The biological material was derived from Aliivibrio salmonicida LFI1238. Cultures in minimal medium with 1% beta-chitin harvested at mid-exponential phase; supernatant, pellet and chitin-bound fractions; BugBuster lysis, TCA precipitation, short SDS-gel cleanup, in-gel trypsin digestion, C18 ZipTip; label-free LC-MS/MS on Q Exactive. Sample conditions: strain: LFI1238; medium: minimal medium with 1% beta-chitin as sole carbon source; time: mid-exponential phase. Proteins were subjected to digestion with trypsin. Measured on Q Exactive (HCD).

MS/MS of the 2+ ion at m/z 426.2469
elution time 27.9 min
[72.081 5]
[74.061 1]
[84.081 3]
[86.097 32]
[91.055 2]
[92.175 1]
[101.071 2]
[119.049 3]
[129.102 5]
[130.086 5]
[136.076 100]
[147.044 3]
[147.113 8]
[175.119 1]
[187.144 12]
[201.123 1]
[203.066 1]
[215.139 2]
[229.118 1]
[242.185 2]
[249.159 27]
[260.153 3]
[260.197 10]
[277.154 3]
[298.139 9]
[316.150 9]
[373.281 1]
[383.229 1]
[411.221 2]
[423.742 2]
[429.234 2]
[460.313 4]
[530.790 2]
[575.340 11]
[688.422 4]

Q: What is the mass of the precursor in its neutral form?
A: Take the m/z, subtract 1.00728, multiply what remains by 2, and you get 850.479 Da.

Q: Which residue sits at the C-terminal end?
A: Residue: lysine (K).

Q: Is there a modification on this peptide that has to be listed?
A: No, none to report.

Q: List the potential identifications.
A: YLDSIIK (almost certain)

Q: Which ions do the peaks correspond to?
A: 84.081 (K-NH3 immonium); 86.097 (L/I immonium); 129.102 (y1-H2O); 130.086 (y1-NH3); 136.076 (Y immonium); 147.113 (y1); 201.123 (int. SI); 203.066 (int. DS); 229.118 (int. LD); 242.185 (y2-H2O); 249.159 (a2); 260.197 (y2); 277.154 (b2); 298.139 (int. LDS-H2O); 316.150 (int. LDS); 373.281 (y3); 429.234 (int. LDSI); 460.313 (y4); 575.340 (y5); 688.422 (y6)

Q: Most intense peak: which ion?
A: You are looking at Y immonium at m/z 136.076, which corresponds to the immonium ion of tyrosine.

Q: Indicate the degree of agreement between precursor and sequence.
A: The calculated m/z equals 426.2473; accordingly, the error equals -0.9 ppm.

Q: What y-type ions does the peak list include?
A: y1, y2, y3, y4, y5 and y6.

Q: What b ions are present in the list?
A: b2.